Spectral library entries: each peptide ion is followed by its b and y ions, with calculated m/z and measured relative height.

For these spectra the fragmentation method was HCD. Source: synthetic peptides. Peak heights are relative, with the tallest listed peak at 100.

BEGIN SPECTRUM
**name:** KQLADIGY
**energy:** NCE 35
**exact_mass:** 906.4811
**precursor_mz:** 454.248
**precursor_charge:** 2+
182.08; 100.0 [y1]
239.10; 59.0 [y2]
257.16; 5.0 [b2]
278.66; 1.0 [b5++]
352.19; 2.0 [y3]
370.24; 9.0 [b3]
441.28; 8.0 [b4]
556.31; 51.0 [b5]
669.39; 12.0 [b6]
726.41; 13.0 [b7]
END SPECTRUM

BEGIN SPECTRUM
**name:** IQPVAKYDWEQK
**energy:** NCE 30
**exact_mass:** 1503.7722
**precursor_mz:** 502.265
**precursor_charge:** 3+
147.11; 9.0 [y1]
242.15; 30.0 [b2]
275.17; 9.0 [y2]
438.27; 3.0 [b4]
498.74; 3.0 [y7++]
534.26; 14.0 [y8++]
583.80; 11.0 [y9++]
590.29; 13.0 [y4]
632.32; 100.0 [y10++]
868.38; 22.0 [y6]
996.48; 11.0 [y7]
1067.52; 32.0 [y8]
1166.58; 4.0 [y9]
END SPECTRUM

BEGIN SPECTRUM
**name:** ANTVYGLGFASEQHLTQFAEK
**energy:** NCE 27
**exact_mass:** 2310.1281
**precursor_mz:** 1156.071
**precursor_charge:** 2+
186.09; 14.0 [b2]
276.16; 21.0 [y2]
287.14; 72.0 [b3]
347.19; 36.0 [y3]
386.20; 38.0 [b4]
494.26; 37.0 [y4]
549.27; 12.0 [b5]
606.29; 15.0 [b6]
622.32; 23.0 [y5]
719.37; 24.0 [b7]
723.37; 51.0 [y6]
836.45; 32.0 [y7]
853.43; 13.0 [y15++]
881.94; 46.0 [y16++]
923.46; 13.0 [b9]
963.47; 94.0 [y17++]
973.51; 34.0 [y8]
994.50; 10.0 [b10]
1013.01; 15.0 [y18++]
1063.53; 19.0 [y19++]
1101.57; 15.0 [y9]
1230.61; 15.0 [y10]
1317.64; 61.0 [y11]
1388.68; 56.0 [y12]
1475.69; 12.0 [b14]
1535.75; 39.0 [y13]
1588.78; 16.0 [b15]
1592.77; 100.0 [y14]
1705.85; 20.0 [y15]
1762.88; 51.0 [y16]
1817.88; 11.0 [b17]
1925.94; 32.0 [y17]
END SPECTRUM

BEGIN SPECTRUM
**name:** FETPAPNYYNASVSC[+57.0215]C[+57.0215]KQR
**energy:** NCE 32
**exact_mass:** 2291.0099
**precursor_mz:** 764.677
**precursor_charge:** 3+
175.12; 14.0 [y1]
277.12; 56.0 [b2]
376.17; 7.0 [y5++]
378.17; 11.0 [b3]
591.30; 6.0 [y4]
605.28; 9.0 [y10++]
686.81; 10.0 [y11++]
751.33; 12.0 [y5]
768.34; 12.0 [y12++]
825.36; 16.0 [y13++]
838.37; 37.0 [y6]
873.89; 100.0 [y14++]
909.41; 24.0 [y15++]
937.43; 17.0 [y7]
957.93; 29.0 [y16++]
1008.46; 12.0 [y17++]
1024.47; 39.0 [y8]
1095.50; 21.0 [y9]
1209.55; 34.0 [y10]
1372.61; 17.0 [y11]
1535.67; 10.0 [y12]
END SPECTRUM

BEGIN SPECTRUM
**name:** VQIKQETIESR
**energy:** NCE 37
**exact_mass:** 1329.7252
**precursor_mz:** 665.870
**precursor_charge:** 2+
175.12; 13.0 [y1]
228.13; 100.0 [b2]
262.15; 46.0 [y2]
341.22; 6.0 [b3]
391.19; 9.0 [y3]
495.76; 14.0 [y8++]
504.28; 7.0 [y4]
552.31; 4.0 [y9++]
597.37; 3.0 [b5]
605.33; 28.0 [y5]
616.34; 1.0 [y10++]
726.41; 2.0 [b6]
734.37; 40.0 [y6]
862.43; 79.0 [y7]
990.52; 64.0 [y8]
1103.61; 44.0 [y9]
1231.66; 1.0 [y10]
END SPECTRUM

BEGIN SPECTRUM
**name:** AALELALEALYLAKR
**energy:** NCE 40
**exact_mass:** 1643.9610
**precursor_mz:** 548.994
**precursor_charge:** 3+
143.08; 58.0 [b2]
175.12; 65.0 [y1]
244.17; 2.0 [y4++]
256.17; 41.0 [b3]
303.21; 16.0 [y2]
325.70; 11.0 [y5++]
374.25; 47.0 [y3]
382.24; 14.0 [y6++]
385.21; 41.0 [b4]
417.76; 17.0 [y7++]
482.28; 21.0 [y8++]
487.34; 60.0 [y4]
498.29; 17.0 [b5]
538.83; 31.0 [y9++]
569.33; 4.0 [b6]
574.35; 27.0 [y10++]
630.89; 18.0 [y11++]
650.40; 100.0 [y5]
682.41; 1.0 [b7]
695.41; 8.0 [y12++]
751.95; 1.0 [y13++]
763.48; 58.0 [y6]
834.52; 91.0 [y7]
963.56; 87.0 [y8]
1076.65; 42.0 [y9]
1147.68; 34.0 [y10]
1260.77; 7.0 [y11]
1389.81; 1.0 [y12]
END SPECTRUM

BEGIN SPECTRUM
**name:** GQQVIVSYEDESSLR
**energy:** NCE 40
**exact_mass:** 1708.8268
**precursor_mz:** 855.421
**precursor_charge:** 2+
175.12; 81.0 [y1]
186.09; 83.0 [b2]
288.20; 7.0 [y2]
314.15; 100.0 [b3]
375.24; 6.0 [y3]
413.21; 26.0 [b4]
462.27; 34.0 [y4]
591.31; 75.0 [y5]
706.34; 33.0 [y6]
835.38; 6.0 [y7]
998.44; 14.0 [y8]
1085.47; 51.0 [y9]
1184.54; 54.0 [y10]
1297.63; 33.0 [y11]
1396.70; 15.0 [y12]
END SPECTRUM

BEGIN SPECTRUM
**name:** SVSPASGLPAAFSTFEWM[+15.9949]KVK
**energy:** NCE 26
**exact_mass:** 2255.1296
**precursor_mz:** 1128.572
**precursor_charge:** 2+
274.14; 4.0 [b3]
699.37; 36.0 [b8]
779.39; 7.0 [y13++]
835.93; 4.0 [y14++]
836.43; 6.0 [y6]
864.44; 8.0 [y15++]
867.46; 6.0 [b10]
938.49; 7.0 [b11]
983.50; 6.0 [y7]
992.01; 88.0 [y18++]
1035.52; 37.0 [y19++]
1084.55; 5.0 [y8]
1085.56; 5.0 [b12]
1171.58; 6.0 [y9]
1172.59; 7.0 [b13]
1318.65; 10.0 [y10]
1389.69; 7.0 [y11]
1557.78; 100.0 [y13]
1727.88; 6.0 [y15]
1814.91; 5.0 [y16]
END SPECTRUM

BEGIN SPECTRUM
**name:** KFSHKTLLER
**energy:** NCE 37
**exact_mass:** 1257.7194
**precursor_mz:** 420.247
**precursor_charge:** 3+
175.12; 95.7 [y1]
250.63; 2.1 [b4++]
276.17; 2.1 [b2]
304.16; 23.4 [y2]
314.68; 2.1 [b5++]
380.24; 3.2 [y6++]
417.25; 53.2 [y3]
448.77; 20.2 [y7++]
492.29; 7.4 [y8++]
500.26; 24.5 [b4]
530.33; 58.5 [y4]
565.82; 4.3 [y9++]
628.36; 2.1 [b5]
631.38; 100.0 [y5]
759.47; 46.8 [y6]
896.53; 4.3 [y7]
983.56; 1.1 [y8]
END SPECTRUM

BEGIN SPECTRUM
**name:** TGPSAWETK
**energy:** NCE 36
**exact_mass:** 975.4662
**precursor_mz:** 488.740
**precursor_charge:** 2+
147.11; 35.0 [y1]
159.08; 28.0 [b2]
248.16; 63.0 [y2]
256.13; 17.0 [b3]
377.20; 24.0 [y3]
409.71; 47.0 [y7++]
563.28; 37.0 [y4]
634.32; 41.0 [y5]
721.35; 100.0 [y6]
818.40; 20.0 [y7]
875.43; 9.0 [y8]
END SPECTRUM